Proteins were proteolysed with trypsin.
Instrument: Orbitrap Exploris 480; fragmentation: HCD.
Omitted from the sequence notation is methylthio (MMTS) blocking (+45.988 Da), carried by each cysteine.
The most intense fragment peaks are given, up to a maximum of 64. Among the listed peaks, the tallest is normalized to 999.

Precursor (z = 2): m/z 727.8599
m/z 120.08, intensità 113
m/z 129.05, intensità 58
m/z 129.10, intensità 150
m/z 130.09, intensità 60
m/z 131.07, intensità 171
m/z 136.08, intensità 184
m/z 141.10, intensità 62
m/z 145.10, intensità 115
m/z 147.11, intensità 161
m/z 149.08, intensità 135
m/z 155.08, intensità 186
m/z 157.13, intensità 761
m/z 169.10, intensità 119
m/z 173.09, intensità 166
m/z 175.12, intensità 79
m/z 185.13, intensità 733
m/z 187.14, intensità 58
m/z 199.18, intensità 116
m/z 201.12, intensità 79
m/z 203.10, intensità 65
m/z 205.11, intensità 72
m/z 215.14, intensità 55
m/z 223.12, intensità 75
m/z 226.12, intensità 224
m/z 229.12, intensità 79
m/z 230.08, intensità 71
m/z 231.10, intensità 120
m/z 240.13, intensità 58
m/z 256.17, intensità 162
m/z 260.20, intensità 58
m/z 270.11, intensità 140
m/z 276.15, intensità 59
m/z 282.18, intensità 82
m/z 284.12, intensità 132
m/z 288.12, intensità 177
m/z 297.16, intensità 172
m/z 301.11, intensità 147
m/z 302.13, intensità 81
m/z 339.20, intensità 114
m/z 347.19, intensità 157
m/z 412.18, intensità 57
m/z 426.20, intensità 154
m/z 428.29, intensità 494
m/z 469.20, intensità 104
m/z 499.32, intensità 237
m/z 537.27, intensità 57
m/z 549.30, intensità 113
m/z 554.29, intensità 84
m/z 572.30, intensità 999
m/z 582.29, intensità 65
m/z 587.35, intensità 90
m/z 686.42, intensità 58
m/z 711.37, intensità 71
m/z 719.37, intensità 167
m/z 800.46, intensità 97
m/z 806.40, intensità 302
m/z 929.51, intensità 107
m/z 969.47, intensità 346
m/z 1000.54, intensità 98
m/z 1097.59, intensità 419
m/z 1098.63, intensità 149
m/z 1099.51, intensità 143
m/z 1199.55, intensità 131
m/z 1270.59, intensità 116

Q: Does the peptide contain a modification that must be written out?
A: No reportable modification.

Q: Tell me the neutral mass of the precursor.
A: 1453.705 Da [(m/z − 1.00728) × 2].

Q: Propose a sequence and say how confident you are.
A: {"ALATEYSFPQAEK": "99%"}

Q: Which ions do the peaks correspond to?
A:
120.08	F immonium
129.10	y1-H2O
130.09	y1-NH3
136.08	Y immonium
145.10	internal-AT-CO
147.11	y1
155.08	internal-AT-H2O
157.13	a2
173.09	internal-AT
185.13	b2
203.10	internal-TE-CO
226.12	internal-PQ
231.10	internal-TE
256.17	b3
276.15	y2
284.12	internal-ATE-H2O
297.16	internal-PQA
302.13	internal-ATE
339.20	b4-H2O
347.19	y3
426.20	internal-PQAE
554.29	y5-H2O
572.30	y5
719.37	y6
806.40	y7
969.47	y8
1199.55	y10
1270.59	y11

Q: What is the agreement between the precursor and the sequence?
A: The theoretical m/z is 727.8617, which gives an error of -2.5 ppm.

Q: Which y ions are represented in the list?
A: y1, y2, y3, y5, y6, y7, y8, y10 and y11.

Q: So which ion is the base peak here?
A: m/z 572.30 = y5; the last 5 residues (PQAEK), charge 1+.

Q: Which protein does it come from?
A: 60S acidic ribosomal protein P0 (AXG93_1130s1090, A0A176VJ96), residues 255 to 267; the same sequence is also encoded elsewhere (other genes: 2).